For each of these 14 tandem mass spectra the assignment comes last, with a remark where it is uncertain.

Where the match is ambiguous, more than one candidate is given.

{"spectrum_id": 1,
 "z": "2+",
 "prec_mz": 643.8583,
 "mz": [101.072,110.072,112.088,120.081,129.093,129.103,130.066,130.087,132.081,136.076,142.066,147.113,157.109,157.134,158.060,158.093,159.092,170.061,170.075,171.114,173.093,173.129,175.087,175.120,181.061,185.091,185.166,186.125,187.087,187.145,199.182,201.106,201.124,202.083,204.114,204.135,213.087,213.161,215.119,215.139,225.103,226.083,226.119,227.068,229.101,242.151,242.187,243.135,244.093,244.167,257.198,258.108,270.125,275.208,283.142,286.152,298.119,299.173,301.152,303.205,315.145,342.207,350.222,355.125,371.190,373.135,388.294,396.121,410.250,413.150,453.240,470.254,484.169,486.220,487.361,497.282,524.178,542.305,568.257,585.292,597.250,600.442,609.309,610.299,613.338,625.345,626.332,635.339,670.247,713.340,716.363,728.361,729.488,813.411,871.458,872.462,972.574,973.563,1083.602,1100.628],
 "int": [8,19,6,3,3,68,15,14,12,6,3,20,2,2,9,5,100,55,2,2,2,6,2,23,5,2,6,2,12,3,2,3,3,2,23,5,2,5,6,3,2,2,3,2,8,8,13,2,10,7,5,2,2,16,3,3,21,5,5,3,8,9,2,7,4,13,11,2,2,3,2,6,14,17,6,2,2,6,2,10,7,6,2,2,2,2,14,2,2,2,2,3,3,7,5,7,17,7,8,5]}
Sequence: WQDQELVIKK (confidence 99%)
PTMs: none
Explained intensity: 45%
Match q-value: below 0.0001
Protein's organism: Neurospora crassa
Observed mass: 1285.702 Da
Peak annotations: imm. Q at 101.072, y1-H2O+ at 129.103, y1-NH3+ at 130.087, y1+ at 147.113, imm. W at 159.092, y2-H2O+ at 257.198, y2+ at 275.208, b2-NH3+ at 298.119, b2+ at 315.145, int DQE-H2O at 355.125, int QEL at 371.190, int DQE at 373.135, y3+ at 388.294, b3-NH3+ at 413.150, int DQEL at 486.220, y4+ at 487.361, y9-NH3++ at 542.305, y5+ at 600.442, b5-NH3+ at 670.247, y6+ at 729.488, y8+ at 972.574, y9-NH3+ at 1083.602, y9+ at 1100.628

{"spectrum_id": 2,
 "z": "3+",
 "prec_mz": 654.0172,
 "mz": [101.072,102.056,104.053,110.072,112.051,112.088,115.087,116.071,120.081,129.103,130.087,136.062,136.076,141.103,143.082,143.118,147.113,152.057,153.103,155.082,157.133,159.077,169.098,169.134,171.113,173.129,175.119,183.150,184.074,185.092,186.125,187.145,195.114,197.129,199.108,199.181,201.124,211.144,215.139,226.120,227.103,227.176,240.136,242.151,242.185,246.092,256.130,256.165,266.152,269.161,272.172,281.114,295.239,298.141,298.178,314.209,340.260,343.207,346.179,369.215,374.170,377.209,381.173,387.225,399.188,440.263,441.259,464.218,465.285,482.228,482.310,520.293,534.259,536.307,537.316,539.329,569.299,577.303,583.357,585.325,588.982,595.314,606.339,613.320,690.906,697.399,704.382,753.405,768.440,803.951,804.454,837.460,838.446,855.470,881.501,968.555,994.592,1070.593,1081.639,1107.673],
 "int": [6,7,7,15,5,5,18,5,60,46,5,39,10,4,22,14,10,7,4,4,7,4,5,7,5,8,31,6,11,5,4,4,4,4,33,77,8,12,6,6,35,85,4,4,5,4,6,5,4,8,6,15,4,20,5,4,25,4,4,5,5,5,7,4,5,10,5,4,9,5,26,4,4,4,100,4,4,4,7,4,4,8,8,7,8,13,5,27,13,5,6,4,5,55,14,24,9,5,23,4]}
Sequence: AALPEATTLLKFS[Phospho]PPPAR (confidence 99%)
PTMs: phosphorylation on S13
Explained intensity: 33%
Protein's organism: Neurospora crassa
Observed mass: 1959.030 Da
Peak annotations: imm. E at 102.056, imm. R-NH3 at 112.088, a2+ at 115.087, imm. F at 120.081, b2+ at 143.082, y1+ at 175.119, b3+ at 256.165, int PPA at 266.152, y5++ at 269.161, int PEA at 298.141, y3+ at 343.207, y7-H3PO4++ at 377.209, int ATTL at 387.225, int PEAT at 399.188, y4+ at 440.263, y8-H3PO4++ at 441.259, y5-NH3+ at 520.293, y5+ at 537.316, y6-H3PO4+ at 606.339, int PEATTL at 613.320, y13-H3PO4++ at 690.906, y12++ at 704.382, y7-H3PO4+ at 753.405, y15-H3PO4++ at 803.951, y15-H3PO4++ isotope at 804.454, y8-H3PO4+ at 881.501, y9-H3PO4+ at 994.592, y10-H3PO4+ at 1107.673

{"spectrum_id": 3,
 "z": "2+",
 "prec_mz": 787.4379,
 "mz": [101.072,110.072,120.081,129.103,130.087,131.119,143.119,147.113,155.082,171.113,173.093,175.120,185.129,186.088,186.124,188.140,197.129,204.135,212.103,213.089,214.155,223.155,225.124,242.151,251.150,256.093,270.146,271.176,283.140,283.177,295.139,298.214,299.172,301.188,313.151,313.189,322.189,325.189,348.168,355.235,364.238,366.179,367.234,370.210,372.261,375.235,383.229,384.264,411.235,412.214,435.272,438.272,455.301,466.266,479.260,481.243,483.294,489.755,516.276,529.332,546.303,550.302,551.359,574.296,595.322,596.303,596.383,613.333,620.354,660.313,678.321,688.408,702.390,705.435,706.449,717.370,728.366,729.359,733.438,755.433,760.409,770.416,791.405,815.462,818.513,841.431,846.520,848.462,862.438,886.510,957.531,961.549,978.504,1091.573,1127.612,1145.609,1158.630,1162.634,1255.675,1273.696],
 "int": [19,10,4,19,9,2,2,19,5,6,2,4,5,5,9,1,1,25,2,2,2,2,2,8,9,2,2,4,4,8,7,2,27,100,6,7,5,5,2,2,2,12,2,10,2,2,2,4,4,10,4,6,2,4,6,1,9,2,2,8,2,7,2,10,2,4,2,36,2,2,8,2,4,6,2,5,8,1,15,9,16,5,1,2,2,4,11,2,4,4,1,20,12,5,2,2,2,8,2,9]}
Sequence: LGQIALHIDPSQPGK (confidence 99%)
PTMs: none
Explained intensity: 75%
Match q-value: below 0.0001
Protein's organism: Neurospora crassa
Observed mass: 1572.861 Da
Peak annotations: imm. Q at 101.072, imm. H at 110.072, y1-H2O+ at 129.103, y1-NH3+ at 130.087, a2+ at 143.119, y1+ at 147.113, int PG at 155.082, b2+ at 171.113, int IA at 185.129, int GQ at 186.088, y2-H2O+ at 186.124, y2+ at 204.135, int DP at 213.089, int QI-CO at 214.155, int LH-CO at 223.155, int QI at 242.151, int LH at 251.150, a3+ at 271.176, int QPG at 283.140, y3-H2O+ at 283.177, int PSQ-H2O at 295.139, int IAL at 298.214, b3+ at 299.172, y3+ at 301.188, int PSQ at 313.151, int QIA at 313.189, int ALH at 322.189, int LHI at 364.238, int HID at 366.179, int GQIA at 370.210, y4-H2O+ at 411.235, int IALH at 435.272, a5+ at 455.301, b5-NH3+ at 466.266, int LHID at 479.260, y9-NH3++ at 481.243, b5+ at 483.294, y9++ at 489.755, y5+ at 516.276, y10++ at 546.303, y6-H2O+ at 595.322, y6-NH3+ at 596.303, b6+ at 596.383, y6+ at 613.333, y13++ at 702.390, y7+ at 728.366, b7+ at 733.438, b8+ at 846.520, b9+ at 961.549, y9+ at 978.504, b11-H2O+ at 1127.612, y11+ at 1162.634, b12-H2O+ at 1255.675, b12+ at 1273.696

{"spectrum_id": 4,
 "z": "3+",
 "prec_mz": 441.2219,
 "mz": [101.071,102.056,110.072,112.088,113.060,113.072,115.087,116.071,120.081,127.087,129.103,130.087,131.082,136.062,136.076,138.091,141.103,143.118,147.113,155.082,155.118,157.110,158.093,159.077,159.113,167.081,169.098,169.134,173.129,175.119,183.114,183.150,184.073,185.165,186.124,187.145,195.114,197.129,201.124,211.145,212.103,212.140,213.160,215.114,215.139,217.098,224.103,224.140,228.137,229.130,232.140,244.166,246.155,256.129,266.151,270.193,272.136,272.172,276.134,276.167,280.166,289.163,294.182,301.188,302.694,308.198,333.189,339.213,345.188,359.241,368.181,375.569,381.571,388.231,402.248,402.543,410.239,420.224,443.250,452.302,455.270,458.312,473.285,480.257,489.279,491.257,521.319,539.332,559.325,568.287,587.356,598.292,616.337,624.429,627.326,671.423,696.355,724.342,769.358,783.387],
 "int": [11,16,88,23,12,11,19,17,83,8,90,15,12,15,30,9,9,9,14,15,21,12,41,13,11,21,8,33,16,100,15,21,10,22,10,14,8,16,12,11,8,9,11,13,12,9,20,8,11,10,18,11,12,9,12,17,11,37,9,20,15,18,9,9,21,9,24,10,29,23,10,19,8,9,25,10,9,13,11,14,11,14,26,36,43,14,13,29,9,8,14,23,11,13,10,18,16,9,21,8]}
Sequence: SAS[Phospho]PLAQEVLAR (confidence 90%)
PTMs: phosphorylation on S3
Explained intensity: 17%
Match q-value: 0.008
Protein's organism: Neurospora crassa
Observed mass: 1320.644 Da
Peak annotations: imm. Q at 101.071, imm. E at 102.056, imm. R-NH3 at 112.088, a2+ at 131.082, y1-H2O+ at 157.110, y1-NH3+ at 158.093, b2+ at 159.077, y1+ at 175.119, y2-NH3+ at 229.130, y2+ at 246.155, y5++ at 294.182, y3+ at 359.241, y4+ at 458.312, y5+ at 587.356

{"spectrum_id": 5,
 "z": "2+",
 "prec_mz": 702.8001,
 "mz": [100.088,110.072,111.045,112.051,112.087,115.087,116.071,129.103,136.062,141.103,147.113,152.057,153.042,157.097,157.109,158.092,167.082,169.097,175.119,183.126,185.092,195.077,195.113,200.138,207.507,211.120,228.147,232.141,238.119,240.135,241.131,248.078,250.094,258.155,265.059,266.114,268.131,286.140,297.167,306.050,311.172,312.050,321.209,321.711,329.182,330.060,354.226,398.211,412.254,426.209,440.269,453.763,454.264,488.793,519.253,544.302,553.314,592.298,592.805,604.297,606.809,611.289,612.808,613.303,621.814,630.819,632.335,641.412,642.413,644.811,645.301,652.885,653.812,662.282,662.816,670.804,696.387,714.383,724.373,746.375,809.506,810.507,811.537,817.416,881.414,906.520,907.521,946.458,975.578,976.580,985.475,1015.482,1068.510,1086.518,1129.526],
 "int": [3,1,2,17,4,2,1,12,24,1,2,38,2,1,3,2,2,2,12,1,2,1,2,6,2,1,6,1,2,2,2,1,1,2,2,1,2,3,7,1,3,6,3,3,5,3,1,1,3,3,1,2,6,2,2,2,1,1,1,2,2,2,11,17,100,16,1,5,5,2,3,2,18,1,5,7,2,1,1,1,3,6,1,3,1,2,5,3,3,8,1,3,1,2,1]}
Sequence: RAS[Phospho]EANISSSM[Oxidation]R (confidence 90%)
PTMs: phosphorylation on S3 and oxidation on M11
Explained intensity: 17%
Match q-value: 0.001
Protein's organism: Neurospora crassa
Observed mass: 1403.586 Da
Peak annotations: imm. R-NH3 at 112.087, y1-H2O+ at 157.109, y1-NH3+ at 158.092, y1+ at 175.119, b2-NH3+ at 211.120, b2+ at 228.147, y2-CH4SO+ at 258.155, b3-H3PO4+ at 297.167, b4-H3PO4+ at 426.209, y5-CH4SO+ at 519.253, b6-H3PO4+ at 611.289, y6-CH4SO+ at 632.335, p-H3PO4++ at 653.812, p-CH4SO++ at 670.804, b7-H3PO4+ at 724.373, y7-CH4SO+ at 746.375, y8-CH4SO+ at 817.416, y8+ at 881.414, y9-CH4SO+ at 946.458, b10-H3PO4+ at 985.475

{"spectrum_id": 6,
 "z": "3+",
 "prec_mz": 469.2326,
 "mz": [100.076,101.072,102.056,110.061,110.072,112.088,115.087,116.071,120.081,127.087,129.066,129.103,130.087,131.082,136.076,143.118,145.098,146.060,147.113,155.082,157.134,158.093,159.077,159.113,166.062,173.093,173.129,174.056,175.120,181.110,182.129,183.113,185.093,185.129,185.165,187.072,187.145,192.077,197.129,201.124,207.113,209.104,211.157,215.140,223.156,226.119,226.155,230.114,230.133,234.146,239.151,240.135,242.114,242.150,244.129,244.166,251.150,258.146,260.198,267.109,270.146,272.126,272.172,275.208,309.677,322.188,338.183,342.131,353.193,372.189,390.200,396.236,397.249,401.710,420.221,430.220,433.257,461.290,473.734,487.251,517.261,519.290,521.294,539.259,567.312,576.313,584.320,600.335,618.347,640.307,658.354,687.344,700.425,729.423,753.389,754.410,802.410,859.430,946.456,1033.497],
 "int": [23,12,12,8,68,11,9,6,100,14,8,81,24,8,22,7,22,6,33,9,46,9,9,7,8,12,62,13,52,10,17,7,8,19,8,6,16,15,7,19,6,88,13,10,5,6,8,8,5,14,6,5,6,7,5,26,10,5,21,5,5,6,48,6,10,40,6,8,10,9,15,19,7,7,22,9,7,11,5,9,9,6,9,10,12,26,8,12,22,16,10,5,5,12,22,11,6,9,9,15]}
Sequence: ATSLSSGPEDWKK (confidence 90%)
PTMs: none
Explained intensity: 20%
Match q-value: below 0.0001
Protein's organism: Neurospora crassa
Observed mass: 1404.676 Da
Peak annotations: imm. E at 102.056, y1-H2O+ at 129.103, y1-NH3+ at 130.087, a2+ at 145.098, y1+ at 147.113, b2-H2O+ at 155.082, b2+ at 173.093, b3-H2O+ at 242.114, y2+ at 275.208, y6++ at 401.710, y7++ at 430.220, y3+ at 461.290, y8++ at 473.734, y9++ at 517.261, y4+ at 576.313, y5-H2O+ at 687.344, y6+ at 802.410, y7+ at 859.430, y8+ at 946.456, y9+ at 1033.497

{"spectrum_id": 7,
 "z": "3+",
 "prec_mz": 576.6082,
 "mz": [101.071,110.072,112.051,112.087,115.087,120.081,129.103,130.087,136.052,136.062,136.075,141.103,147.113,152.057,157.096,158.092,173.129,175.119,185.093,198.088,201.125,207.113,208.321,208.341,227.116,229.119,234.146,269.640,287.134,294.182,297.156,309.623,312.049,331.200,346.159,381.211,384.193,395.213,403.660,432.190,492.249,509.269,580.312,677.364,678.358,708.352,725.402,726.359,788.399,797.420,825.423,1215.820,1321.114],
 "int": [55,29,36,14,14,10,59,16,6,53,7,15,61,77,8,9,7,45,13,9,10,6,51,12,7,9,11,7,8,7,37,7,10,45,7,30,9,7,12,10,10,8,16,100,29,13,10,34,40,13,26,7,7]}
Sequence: SPSRQS[Phospho]TVQPAQSFK (confidence 45%) or SPS[Phospho]RQSTVQPAQSFK (confidence 20%) or SPSRQST[Phospho]VQPAQSFK (confidence 20%) or S[Phospho]PSRQSTVQPAQSFK (confidence 10%)
The doubt is over which residue is modified.
Protein's organism: Neurospora crassa
Observed mass: 1726.803 Da
Peak annotations (best match): imm. Q at 101.071, imm. R-NH3 at 112.087, imm. F at 120.081, y1-H2O+ at 129.103, y1-NH3+ at 130.087, y1+ at 147.113, a2+ at 157.096, b2+ at 185.093, b5-H2O++ at 269.640, int AQS at 287.134, y2+ at 294.182, int QPA at 297.156, y3+ at 381.211, b7-H2O++ at 403.660, y4-NH3+ at 492.249, y4+ at 509.269, y5+ at 580.312, y6+ at 677.364, b7-H3PO4+ at 726.359, y7-NH3+ at 788.399, b8-H3PO4+ at 825.423

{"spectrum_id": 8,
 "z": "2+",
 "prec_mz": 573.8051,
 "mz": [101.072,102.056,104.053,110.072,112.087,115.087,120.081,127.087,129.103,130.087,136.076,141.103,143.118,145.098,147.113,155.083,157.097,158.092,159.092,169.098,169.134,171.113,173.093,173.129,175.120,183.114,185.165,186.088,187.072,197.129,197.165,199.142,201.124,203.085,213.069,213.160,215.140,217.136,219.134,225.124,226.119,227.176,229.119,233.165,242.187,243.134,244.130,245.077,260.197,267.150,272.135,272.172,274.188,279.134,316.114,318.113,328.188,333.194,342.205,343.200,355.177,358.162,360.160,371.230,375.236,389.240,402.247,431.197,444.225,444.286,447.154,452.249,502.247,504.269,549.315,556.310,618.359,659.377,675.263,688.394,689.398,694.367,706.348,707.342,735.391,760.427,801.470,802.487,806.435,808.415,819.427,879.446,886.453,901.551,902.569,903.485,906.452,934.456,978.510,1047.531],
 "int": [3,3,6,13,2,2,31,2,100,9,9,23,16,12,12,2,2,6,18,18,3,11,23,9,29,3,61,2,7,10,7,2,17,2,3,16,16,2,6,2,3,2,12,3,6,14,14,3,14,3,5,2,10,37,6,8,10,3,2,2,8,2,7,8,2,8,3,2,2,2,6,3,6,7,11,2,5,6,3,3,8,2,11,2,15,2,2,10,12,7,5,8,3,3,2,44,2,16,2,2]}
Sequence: VIDIMADELK (confidence 99%)
PTMs: none
Explained intensity: 32%
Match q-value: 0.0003
Protein's organism: Neurospora crassa
Observed mass: 1145.596 Da
Peak annotations: imm. E at 102.056, imm. M at 104.053, y1-H2O+ at 129.103, y1-NH3+ at 130.087, y1+ at 147.113, a2+ at 185.165, b2+ at 213.160, y2-H2O+ at 242.187, y2+ at 260.197, b3+ at 328.188, y3-H2O+ at 371.230, y3+ at 389.240, y4+ at 504.269, y6+ at 706.348, y7+ at 819.427, y8+ at 934.456, y9+ at 1047.531

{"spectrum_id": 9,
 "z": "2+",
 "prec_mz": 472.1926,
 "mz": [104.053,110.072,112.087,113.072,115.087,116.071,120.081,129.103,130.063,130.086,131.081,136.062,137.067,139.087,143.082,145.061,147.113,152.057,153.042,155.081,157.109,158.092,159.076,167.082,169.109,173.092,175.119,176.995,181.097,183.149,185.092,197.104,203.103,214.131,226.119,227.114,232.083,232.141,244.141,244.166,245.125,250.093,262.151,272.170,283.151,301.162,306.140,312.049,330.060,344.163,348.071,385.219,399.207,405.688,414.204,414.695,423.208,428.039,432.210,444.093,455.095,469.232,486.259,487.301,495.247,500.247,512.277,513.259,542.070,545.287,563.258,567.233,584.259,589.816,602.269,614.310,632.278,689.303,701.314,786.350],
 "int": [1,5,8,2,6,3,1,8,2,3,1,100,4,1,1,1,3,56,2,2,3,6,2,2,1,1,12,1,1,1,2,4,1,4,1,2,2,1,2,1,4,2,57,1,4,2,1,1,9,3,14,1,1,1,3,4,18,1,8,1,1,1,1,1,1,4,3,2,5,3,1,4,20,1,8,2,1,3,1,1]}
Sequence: RGS[Phospho]WDSR (confidence 99%)
PTMs: phosphorylation on S3
Explained intensity: 32%
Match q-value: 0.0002
Protein's organism: Neurospora crassa
Observed mass: 942.371 Da
Peak annotations: imm. R-NH3 at 112.087, y1-H2O+ at 157.109, y1-NH3+ at 158.092, y1+ at 175.119, b2-NH3+ at 197.104, b2+ at 214.131, y2-H2O+ at 244.141, y2-NH3+ at 245.125, y2+ at 262.151, b3-H3PO4+ at 283.151, p-H3PO4++ at 423.208, b4-H3PO4+ at 469.232, y4+ at 563.258, b5-H3PO4+ at 584.259, y5-H3PO4+ at 632.278, y6-H3PO4+ at 689.303

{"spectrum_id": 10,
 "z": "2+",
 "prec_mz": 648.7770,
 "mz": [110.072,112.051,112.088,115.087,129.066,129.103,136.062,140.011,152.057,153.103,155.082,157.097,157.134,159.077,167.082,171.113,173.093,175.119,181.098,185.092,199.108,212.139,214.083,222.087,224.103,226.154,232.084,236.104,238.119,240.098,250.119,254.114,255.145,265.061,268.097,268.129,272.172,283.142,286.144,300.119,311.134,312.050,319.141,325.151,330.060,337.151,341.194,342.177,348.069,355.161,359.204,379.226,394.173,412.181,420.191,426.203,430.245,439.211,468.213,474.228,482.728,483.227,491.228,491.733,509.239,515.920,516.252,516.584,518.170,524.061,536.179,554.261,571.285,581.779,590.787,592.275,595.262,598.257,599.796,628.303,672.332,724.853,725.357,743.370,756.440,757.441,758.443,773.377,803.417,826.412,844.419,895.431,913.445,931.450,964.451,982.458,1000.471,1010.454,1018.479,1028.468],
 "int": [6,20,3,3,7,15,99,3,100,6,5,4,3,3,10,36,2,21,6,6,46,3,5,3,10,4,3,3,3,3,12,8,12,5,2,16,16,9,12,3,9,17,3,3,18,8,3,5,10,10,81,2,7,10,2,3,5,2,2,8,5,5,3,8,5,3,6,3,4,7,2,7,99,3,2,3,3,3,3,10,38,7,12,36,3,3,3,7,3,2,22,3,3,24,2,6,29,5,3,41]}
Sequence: TPS[Phospho]STATPDSPR (confidence 90%) or T[Phospho]PSSTATPDSPR (confidence 10%)
The doubt is over which residue is modified.
PTMs: phosphorylation on S3
Explained intensity: 48%
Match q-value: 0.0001
Protein's organism: Neurospora crassa
Observed mass: 1295.539 Da
Peak annotations (best match): imm. R-NH3 at 112.088, int TA-H2O at 155.082, int SP-CO at 157.097, int SP-H2O at 167.082, a2+ at 171.113, int TA at 173.093, y1+ at 175.119, b2-H2O+ at 181.098, int SP at 185.092, b2+ at 199.108, y2-NH3+ at 255.145, int PS[Phospho] at 265.061, b3-H3PO4+ at 268.129, y2+ at 272.172, int PDS at 300.119, y3-H2O+ at 341.194, y3-NH3+ at 342.177, b4-H3PO4+ at 355.161, y3+ at 359.204, y4+ at 474.228, b5-H2O+ at 536.179, y5-NH3+ at 554.261, y5+ at 571.285, y11++ at 598.257, y6+ at 672.332, y7+ at 743.370, y8-H2O+ at 826.412, y8+ at 844.419, y9-H2O+ at 913.445, y9+ at 931.450, y10-H3PO4+ at 1000.471

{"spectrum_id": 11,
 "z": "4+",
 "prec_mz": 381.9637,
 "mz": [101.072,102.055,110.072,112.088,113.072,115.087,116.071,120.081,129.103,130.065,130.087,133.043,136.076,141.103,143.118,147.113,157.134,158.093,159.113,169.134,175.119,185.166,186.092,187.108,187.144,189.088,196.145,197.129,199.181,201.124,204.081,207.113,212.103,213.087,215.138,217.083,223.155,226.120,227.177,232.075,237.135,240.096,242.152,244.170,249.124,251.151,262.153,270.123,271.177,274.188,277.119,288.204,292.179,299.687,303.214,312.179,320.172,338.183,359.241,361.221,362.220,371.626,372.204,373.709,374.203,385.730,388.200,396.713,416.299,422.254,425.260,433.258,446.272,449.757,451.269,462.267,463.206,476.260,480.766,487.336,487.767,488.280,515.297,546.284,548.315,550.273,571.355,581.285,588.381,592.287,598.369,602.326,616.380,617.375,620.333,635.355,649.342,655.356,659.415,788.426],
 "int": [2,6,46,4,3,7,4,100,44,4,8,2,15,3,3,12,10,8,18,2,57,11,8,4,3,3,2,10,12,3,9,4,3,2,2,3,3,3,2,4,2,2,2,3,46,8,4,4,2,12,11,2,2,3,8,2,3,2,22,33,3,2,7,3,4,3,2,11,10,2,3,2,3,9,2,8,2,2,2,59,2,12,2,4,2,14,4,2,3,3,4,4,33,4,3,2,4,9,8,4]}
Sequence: C[Carbamidomethyl]AKPVVHLSATSVR (confidence 99%)
PTMs: carbamidomethylation on C1
Explained intensity: 25%
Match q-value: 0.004
Protein's organism: Neurospora crassa
Observed mass: 1523.826 Da
Peak annotations: imm. H at 110.072, imm. R-NH3 at 112.088, a1+ at 133.043, y1-NH3+ at 158.093, y1+ at 175.119, a2+ at 204.081, b2+ at 232.075, y2+ at 274.188, int HLS-H2O at 320.172, int HLS at 338.183, y3+ at 361.221, b7-NH3++ at 388.200, b7++ at 396.713, int PVVH at 433.258, y4+ at 462.267, b9-H2O++ at 487.767, y5-H2O+ at 515.297, y6-H2O+ at 602.326, y6+ at 620.333, b6+ at 655.356

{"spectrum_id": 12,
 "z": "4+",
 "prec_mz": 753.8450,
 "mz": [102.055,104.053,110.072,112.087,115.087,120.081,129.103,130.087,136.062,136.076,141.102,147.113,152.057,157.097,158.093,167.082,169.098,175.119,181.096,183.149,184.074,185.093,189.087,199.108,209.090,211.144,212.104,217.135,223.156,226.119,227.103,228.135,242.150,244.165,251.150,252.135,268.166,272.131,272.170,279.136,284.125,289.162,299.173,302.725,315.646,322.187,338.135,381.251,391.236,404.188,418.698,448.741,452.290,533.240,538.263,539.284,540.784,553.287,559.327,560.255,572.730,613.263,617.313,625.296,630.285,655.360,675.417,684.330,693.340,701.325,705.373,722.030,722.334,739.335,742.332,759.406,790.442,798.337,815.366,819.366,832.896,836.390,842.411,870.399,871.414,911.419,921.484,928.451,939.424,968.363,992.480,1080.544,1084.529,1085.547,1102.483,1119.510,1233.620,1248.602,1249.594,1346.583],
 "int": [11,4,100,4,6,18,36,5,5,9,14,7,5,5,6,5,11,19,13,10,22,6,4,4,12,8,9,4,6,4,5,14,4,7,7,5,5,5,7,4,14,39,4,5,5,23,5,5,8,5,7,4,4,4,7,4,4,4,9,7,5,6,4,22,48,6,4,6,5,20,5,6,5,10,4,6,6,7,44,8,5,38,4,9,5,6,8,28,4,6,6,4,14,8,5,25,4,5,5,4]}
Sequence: EPAPS[Phospho]YRQSFDTLAHIPADPNSSEFR (confidence 30%) or EPAPSYRQS[Phospho]FDTLAHIPADPNSSEFR (confidence 30%) or EPAPSY[Phospho]RQSFDTLAHIPADPNSSEFR (confidence 15%) or EPAPSYRQSFDT[Phospho]LAHIPADPNSSEFR (confidence 15%)
The doubt is over which residue is modified.
Protein's organism: Neurospora crassa
Observed mass: 3011.351 Da
Peak annotations (best match): a1+ at 102.055, imm. H at 110.072, imm. R-NH3 at 112.087, imm. F at 120.081, imm. Y at 136.076, y1-NH3+ at 158.093, y1+ at 175.119, a2+ at 199.108, b2-H2O+ at 209.090, y3++ at 226.119, b2+ at 227.103, int PAD at 284.125, y2+ at 322.187, y7++ at 418.698, y4+ at 538.263, y10++ at 560.255, y5+ at 625.296, y6+ at 739.335, y7-NH3+ at 819.366, y7+ at 836.390, y10-NH3+ at 1102.483, y10+ at 1119.510

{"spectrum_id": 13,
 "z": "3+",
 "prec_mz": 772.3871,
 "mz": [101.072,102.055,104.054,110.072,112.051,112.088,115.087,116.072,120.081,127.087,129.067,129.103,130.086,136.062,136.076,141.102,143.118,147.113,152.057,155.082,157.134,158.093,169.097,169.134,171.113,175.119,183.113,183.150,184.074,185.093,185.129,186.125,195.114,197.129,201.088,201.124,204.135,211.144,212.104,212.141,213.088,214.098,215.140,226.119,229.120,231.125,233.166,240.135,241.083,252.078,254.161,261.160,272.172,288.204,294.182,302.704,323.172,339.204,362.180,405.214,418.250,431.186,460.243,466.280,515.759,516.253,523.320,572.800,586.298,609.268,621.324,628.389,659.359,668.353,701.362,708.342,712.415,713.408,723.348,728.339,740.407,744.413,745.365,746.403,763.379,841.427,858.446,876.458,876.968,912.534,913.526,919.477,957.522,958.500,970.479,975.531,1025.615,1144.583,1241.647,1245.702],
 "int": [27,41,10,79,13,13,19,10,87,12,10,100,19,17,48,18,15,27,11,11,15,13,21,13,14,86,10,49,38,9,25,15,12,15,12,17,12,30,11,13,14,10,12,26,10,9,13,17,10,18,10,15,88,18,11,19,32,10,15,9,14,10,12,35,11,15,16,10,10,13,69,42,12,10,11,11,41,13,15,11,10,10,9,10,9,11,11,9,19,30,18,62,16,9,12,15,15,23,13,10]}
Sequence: EKHS[Phospho]LADIVPPQPVHNAEPR selected as M+1 (confidence 85%) or other (confidence 15%)
PTMs: phosphorylation on S4
Explained intensity: 34%
Observed mass: 2314.139 Da (M+1 peak)
Peak annotations: imm. Q at 101.072, a1+ at 102.055, imm. H at 110.072, imm. R-NH3 at 112.088, y1-NH3+ at 158.093, y1+ at 175.119, b2-H2O+ at 240.135, y2-H2O+ at 254.161, y2+ at 272.172, int VPP at 294.182, int PPQ at 323.172, y6++ at 362.180, b7++ at 431.186, y8++ at 460.243, y9-NH3++ at 515.759, y10++ at 572.800, y5+ at 586.298, y11++ at 621.324, y6+ at 723.348, b7-H3PO4+ at 763.379, b8-H3PO4+ at 876.458, y16++ at 876.968, y8+ at 919.477, b9-H3PO4+ at 975.531, y10+ at 1144.583, y11+ at 1241.647

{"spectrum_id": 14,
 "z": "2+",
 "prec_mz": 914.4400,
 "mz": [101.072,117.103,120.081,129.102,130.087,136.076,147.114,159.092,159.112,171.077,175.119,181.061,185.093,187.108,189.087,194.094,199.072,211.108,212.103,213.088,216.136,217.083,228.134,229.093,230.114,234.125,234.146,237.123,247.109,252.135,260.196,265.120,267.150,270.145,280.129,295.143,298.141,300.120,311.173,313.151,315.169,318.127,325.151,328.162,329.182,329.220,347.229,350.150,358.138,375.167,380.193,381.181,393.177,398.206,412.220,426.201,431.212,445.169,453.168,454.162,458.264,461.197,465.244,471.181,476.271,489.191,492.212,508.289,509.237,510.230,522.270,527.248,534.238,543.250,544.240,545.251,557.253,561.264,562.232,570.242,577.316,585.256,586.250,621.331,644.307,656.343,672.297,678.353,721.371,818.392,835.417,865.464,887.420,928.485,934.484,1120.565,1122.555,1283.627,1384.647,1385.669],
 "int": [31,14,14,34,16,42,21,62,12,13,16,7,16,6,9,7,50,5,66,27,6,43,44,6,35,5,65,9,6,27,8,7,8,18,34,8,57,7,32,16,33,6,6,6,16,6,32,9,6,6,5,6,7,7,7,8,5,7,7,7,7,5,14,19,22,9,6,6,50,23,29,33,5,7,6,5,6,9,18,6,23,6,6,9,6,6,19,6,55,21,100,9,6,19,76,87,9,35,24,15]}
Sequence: ESVQTYWVNGSTEISK (confidence 99%)
PTMs: none
Explained intensity: 65%
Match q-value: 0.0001
Protein's organism: Neurospora crassa
Observed mass: 1826.865 Da
Peak annotations: imm. Q at 101.072, y1-H2O+ at 129.102, y1-NH3+ at 130.087, imm. Y at 136.076, y1+ at 147.114, imm. W at 159.092, int SV-CO at 159.112, int SV at 187.108, a2+ at 189.087, b2-H2O+ at 199.072, int QT-H2O at 212.103, y2-H2O+ at 216.136, b2+ at 217.083, int VQ at 228.134, int QT at 230.114, y2+ at 234.146, int TY-CO at 237.123, int TY-H2O at 247.109, int TY at 265.120, b3-H2O+ at 298.141, int STE-H2O at 300.120, int VQT-H2O at 311.173, int SVQ at 315.169, int STE at 318.127, int VQT at 329.182, y3-H2O+ at 329.220, y3+ at 347.229, int YW at 350.150, int QTY-H2O at 375.167, int QTY at 393.177, b4-H2O+ at 426.201, int STEI at 431.212, y4-H2O+ at 458.264, y4+ at 476.271, b5-H2O+ at 527.248, b5+ at 545.251, y5+ at 577.316, y7+ at 721.371, y8-NH3+ at 818.392, y8+ at 835.417, y9+ at 934.484, y10+ at 1120.565, y11+ at 1283.627

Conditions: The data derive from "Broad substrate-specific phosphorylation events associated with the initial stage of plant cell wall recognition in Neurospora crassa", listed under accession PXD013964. The analysed material came from Neurospora crassa. Enzymatic digestion was performed using trypsin. These spectra were measured on Q Exactive.